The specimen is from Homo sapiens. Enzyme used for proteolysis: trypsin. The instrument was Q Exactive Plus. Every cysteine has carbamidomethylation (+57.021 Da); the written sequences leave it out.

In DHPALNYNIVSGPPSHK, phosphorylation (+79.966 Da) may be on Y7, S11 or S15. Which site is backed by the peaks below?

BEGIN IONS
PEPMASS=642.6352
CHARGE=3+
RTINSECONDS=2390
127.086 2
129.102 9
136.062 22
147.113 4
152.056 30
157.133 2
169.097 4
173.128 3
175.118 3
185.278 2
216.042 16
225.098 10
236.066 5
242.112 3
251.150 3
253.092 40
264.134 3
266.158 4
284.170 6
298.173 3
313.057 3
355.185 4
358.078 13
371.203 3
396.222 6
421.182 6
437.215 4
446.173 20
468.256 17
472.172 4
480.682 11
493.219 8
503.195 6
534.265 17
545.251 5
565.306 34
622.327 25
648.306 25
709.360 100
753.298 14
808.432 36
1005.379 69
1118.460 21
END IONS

The peptide is DHPALNY[Phospho]NIVSGPPSHK; the site is Y7. The signal assigned to y7 at 709.360, y8 at 808.432 and b8 at 1005.379 is compatible with Y7 and not with S11. y7 at 709.360, y8 at 808.432 and b8 at 1005.379: consistent with Y7, not with S15.

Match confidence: very strong
Labelled peaks:
y1-H2O	129.102
y1	147.113
int. PA	169.097
immonium Y(ph)	216.042
a2	225.098
int. SGP	242.112
b2	253.092
y2-H2O	266.158
y2	284.170
y7++	355.185
int. NY[Phospho]	358.078
y3	371.203
int. PALN	396.222
b4	421.182
b7++	446.173
y4	468.256
b8++	503.195
b5	534.265
y5	565.306
y6	622.327
b6	648.306
y7	709.360
int. PALNY[Phospho]N	753.298
y8	808.432
b8	1005.379
b9	1118.460